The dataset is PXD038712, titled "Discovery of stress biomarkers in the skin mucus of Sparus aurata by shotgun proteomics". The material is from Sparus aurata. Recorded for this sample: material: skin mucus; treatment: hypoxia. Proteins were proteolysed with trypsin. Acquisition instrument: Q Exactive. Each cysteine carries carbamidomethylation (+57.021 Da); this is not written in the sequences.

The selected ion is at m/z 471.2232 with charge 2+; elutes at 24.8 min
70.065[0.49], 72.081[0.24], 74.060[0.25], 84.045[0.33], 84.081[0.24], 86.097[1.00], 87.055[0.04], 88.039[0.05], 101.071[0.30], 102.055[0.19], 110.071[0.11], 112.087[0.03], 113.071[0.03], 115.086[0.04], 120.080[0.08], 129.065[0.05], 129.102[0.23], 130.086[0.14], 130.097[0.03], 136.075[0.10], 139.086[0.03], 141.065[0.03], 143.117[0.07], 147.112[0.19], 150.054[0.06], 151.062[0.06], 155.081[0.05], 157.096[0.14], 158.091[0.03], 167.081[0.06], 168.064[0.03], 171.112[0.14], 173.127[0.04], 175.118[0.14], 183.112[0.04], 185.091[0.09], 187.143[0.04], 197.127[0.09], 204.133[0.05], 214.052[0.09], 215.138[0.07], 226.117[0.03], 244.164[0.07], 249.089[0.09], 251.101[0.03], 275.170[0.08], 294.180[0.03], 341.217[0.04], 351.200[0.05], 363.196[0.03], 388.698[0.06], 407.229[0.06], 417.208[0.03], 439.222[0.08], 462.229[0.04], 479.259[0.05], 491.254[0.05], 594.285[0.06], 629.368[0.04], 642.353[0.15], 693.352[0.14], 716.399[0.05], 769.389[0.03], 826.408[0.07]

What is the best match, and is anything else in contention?
TM[+15.9949]VDQGFK
Chance of being right: 99%
Next best: none

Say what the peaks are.
immonium V: 72.081
a1: 74.060
immonium Q-NH3: 84.045
immonium K-NH3: 84.081
immonium D: 88.039
immonium Q: 101.071
immonium F: 120.080
y1-H2O: 129.102
y1-NH3: 130.086
y1: 147.112
b2-CH4SO: 185.091
b2: 249.089
y2: 294.180
y3: 351.200
precursor-CH4SO(2+): 439.222
y4-NH3: 462.229
y4: 479.259
y5: 594.285
y6: 693.352

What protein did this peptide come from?
Trifunctional enzyme subunit alpha, mitochondrial (HADHA, A0A671Z208), residues 621 to 628.

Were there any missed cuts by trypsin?
None present.

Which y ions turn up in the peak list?
y1, y2, y3, y4, y5 and y6.